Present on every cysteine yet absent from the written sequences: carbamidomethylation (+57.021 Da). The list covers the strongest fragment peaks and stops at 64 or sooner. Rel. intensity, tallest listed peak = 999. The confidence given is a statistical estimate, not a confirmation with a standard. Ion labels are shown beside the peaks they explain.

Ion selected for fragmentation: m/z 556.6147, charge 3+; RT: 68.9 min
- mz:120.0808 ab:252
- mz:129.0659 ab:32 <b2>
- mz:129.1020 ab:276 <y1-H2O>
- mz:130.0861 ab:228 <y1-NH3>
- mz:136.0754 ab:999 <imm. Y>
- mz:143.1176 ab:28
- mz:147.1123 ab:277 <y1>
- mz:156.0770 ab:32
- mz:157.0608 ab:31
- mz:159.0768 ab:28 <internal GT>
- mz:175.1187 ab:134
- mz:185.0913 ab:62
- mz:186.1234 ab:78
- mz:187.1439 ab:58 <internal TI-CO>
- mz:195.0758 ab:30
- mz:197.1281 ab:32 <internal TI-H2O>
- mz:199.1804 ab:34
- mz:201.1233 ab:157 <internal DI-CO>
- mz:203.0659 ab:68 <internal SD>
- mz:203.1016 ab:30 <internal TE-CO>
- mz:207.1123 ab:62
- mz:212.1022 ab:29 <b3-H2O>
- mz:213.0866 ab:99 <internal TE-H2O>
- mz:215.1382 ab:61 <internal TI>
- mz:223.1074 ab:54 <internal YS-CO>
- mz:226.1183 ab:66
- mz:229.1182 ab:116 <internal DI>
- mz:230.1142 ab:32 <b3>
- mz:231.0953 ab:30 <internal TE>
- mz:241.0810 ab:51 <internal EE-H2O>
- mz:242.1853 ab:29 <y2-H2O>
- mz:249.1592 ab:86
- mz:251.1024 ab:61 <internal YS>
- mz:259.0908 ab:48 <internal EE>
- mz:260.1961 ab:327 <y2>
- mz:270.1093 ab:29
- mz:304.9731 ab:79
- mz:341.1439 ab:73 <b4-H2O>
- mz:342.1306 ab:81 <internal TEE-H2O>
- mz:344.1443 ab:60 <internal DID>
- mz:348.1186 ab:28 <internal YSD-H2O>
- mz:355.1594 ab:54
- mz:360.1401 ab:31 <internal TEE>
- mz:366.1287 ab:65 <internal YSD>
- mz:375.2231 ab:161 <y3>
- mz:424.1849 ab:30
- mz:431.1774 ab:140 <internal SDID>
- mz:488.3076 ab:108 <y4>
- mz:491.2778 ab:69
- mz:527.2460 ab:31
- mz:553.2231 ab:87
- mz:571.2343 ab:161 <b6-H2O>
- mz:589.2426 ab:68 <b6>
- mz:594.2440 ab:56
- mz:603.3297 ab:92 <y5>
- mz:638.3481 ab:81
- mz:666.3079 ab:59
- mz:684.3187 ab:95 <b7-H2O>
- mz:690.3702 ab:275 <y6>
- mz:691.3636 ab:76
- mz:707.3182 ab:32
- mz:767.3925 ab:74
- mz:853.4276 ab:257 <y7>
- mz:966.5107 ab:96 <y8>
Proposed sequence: AGTEETILYSDIDLK, 0.99
Mods: none
Elemental formula: C73H118N16O28
Monoisotopic mass: 1666.8301 Da
Precursor mass error: -4.7 ppm
Organism: Mus musculus
Order not fixed by the main ion series: A1-G2, E4-T6

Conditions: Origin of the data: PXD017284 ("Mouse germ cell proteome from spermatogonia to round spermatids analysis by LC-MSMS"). The sample is from Mus musculus. Proteins were cut into peptides with trypsin. Spectra were acquired by HCD fragmentation; the instrument was Q Exactive HF.